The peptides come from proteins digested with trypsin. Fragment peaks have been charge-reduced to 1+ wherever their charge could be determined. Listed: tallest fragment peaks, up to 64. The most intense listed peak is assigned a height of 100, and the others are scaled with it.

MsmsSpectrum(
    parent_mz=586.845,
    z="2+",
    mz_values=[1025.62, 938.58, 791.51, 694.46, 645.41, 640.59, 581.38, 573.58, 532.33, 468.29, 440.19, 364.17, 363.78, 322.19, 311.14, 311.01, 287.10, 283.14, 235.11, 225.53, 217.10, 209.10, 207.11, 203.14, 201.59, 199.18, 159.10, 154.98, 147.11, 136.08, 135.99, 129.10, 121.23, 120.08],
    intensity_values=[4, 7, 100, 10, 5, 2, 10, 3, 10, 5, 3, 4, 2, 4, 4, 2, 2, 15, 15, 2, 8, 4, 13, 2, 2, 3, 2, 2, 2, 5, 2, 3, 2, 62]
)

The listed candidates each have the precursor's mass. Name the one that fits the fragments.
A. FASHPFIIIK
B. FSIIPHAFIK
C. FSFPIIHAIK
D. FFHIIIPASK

C.

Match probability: 0.99
Fragment annotation: 120.08 [immonium F], 129.10 [y1-18], 147.11 [y1], 207.11 [a2], 209.10 [internal-HA], 217.10 [b2-18], 235.11 [b2], 322.19 [internal-IHA], 364.17 [b3-18], 468.29 [y4], 532.33 [internal-PIIHA], 581.38 [y5], 645.41 [internal-PIIHAI], 694.46 [y6], 791.51 [y7], 938.58 [y8], 1025.62 [y9]